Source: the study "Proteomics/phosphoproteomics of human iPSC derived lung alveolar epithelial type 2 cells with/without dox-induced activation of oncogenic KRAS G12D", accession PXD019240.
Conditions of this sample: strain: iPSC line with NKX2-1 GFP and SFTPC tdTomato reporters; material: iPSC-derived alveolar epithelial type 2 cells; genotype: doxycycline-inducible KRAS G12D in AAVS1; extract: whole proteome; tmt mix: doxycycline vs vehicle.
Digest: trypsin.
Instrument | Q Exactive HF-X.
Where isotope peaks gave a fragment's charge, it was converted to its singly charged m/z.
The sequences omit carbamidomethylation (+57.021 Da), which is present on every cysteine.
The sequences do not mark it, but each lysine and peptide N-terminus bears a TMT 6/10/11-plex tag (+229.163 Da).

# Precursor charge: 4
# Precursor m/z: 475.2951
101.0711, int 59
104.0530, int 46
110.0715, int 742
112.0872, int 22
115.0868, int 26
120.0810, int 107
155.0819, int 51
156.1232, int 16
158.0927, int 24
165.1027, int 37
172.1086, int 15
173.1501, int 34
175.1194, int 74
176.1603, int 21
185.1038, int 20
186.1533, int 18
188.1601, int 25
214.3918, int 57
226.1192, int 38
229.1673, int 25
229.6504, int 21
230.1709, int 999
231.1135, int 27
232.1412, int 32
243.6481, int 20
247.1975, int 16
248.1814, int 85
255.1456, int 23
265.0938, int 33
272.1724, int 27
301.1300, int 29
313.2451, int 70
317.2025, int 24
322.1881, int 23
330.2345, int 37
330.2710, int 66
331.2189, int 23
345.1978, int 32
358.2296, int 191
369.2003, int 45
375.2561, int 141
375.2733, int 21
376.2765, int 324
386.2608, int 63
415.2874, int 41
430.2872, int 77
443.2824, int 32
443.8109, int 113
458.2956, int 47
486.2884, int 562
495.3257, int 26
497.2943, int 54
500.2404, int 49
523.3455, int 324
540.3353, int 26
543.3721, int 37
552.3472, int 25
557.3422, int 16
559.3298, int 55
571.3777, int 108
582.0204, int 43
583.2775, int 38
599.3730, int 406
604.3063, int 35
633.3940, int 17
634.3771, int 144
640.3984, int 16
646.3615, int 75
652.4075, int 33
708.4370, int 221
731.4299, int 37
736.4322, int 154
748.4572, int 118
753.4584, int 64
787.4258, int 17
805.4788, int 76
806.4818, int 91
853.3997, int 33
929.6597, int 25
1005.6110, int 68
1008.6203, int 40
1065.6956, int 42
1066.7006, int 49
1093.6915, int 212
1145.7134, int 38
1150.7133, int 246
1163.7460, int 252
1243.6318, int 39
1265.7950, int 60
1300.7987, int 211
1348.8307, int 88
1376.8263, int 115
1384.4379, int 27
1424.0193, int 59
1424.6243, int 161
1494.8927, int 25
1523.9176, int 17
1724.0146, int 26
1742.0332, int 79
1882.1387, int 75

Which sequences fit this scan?
QQLHKGPQFK - 0.99

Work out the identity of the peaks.
Q immonium = 101.0711, H immonium = 110.0715, F immonium = 120.0810, internal GP = 155.0819, internal PQ = 226.1192, tag ion = 230.1709, a_1 = 330.2345, b_1 = 358.2296, y_1 = 376.2765, internal KG = 415.2874, a_2 = 458.2956, b_2 = 486.2884, internal HK = 495.3257, y_2 = 523.3455, internal HKG = 552.3472, a_3 = 571.3777, b_3 = 599.3730, prec+++ = 633.3940, y_3-NH3 = 634.3771, internal KGPQ = 640.3984, a_4 = 708.4370, y_4-NH3 = 731.4299, b_4 = 736.4322, y_4 = 748.4572, y_5 = 805.4788, a_5 = 1065.6956, a_5 isotope = 1066.7006, b_5 = 1093.6915, y_6-NH3 = 1145.7134, b_6 = 1150.7133, y_9-NH3 = 1523.9176

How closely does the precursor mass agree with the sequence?
+0.3 ppm, based on a calculated m/z of 475.2949.

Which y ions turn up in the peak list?
y1, y2, y4 and y5.